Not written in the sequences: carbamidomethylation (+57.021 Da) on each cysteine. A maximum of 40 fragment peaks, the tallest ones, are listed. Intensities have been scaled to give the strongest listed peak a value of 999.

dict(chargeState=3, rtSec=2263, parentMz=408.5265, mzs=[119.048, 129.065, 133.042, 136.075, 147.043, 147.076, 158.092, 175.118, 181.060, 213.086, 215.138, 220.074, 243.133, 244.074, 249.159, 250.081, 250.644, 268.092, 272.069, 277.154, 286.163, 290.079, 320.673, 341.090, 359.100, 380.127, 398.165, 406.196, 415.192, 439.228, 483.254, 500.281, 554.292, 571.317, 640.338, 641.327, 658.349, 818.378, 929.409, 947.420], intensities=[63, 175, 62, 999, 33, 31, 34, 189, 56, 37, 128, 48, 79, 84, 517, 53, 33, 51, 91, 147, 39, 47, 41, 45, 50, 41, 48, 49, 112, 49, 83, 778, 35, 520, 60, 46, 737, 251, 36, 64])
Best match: YLECSALTQ[Ammonia-loss]R 0.70
Neutral mass: 1222.558 Da
Fragment assignments:
ion	m/z
Y immonium	136.075
y4	500.281
y6	658.349
y5	571.317
a2	249.159
y7	818.378
y1	175.118
b2	277.154
internal-LT	215.138
internal-EC-H2O	272.069
y4-NH3	483.254
internal-LE	243.133
y8	947.420
C(cam) immonium	133.042
y6-H2O	640.338
b3	406.196
internal-EC	290.079
y6-NH3	641.327
y6-H2O(2+)	320.673
y5(2+)	286.163
internal-TQ[Ammonia-loss]	213.086
y8-H2O	929.409
y5-NH3	554.292
y1-NH3	158.092
y4(2+)	250.644

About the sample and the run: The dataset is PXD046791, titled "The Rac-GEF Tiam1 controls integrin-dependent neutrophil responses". The sample analysed here came from Mus musculus. Sample details: material: neutrophils; treatment: fMLP; bait GST-Rac1-G15A; extract: GST-Rac1-G15A pull-down, high-pH reversed-phase fractions. For digestion, trypsin was used. Precursors were fragmented using HCD; instrument: Orbitrap Fusion Lumos.